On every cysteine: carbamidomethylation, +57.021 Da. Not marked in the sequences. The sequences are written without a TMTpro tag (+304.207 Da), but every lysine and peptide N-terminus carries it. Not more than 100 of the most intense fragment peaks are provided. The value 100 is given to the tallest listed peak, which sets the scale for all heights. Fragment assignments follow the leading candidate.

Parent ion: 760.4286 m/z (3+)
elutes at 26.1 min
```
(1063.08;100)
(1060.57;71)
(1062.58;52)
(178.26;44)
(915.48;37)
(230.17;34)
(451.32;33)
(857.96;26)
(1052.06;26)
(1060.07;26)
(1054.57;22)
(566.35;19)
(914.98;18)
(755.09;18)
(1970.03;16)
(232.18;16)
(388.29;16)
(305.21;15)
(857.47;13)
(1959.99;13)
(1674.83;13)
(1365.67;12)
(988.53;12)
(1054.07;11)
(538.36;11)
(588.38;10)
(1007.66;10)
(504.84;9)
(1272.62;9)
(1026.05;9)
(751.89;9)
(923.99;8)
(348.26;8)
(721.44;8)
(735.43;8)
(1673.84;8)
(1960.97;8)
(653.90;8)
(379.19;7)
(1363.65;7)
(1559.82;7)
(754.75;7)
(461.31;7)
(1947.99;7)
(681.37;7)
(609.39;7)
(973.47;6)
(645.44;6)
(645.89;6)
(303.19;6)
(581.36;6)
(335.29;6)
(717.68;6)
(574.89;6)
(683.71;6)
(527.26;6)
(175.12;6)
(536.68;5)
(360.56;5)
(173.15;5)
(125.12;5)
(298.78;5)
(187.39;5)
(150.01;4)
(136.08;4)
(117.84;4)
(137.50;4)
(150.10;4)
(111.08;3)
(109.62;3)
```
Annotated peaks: y1 +K 451.32, y2 +D 566.35, y3 +N[Deamidated] 681.37, y8 1272.62, b1 +R 461.31, b3 +KN 1007.66, b5²⁺ +PA 588.38, b6²⁺ +M 653.90, b7²⁺ +Y 735.43, b9²⁺ +EN[Deamidated] 857.47, b10²⁺ +D 914.98, p-NH3³⁺ 754.75, immonium Y 136.08, whole tag 305.21, p-NH3³⁺ 13C 755.09, b9²⁺ 13C 857.96, b10²⁺ 13C 915.48
Leading candidate: RKNPAMYEN[Deamidated]DK 99%
Elemental formula: C81[13C]21H166N20[15N]6O29S
Intensity explained: 26%
Backbone bonds with an ion: 8 of 10
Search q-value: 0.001
Protein: Cytochrome b-c1 complex subunit 8 (Uqcrq, Q9CQ69)

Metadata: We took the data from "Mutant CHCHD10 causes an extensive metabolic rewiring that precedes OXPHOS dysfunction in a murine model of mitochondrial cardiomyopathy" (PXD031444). This sample is of Mus musculus origin. Sample conditions: material: heart. enzyme=trypsin. Setup: Orbitrap Fusion Lumos, HCD.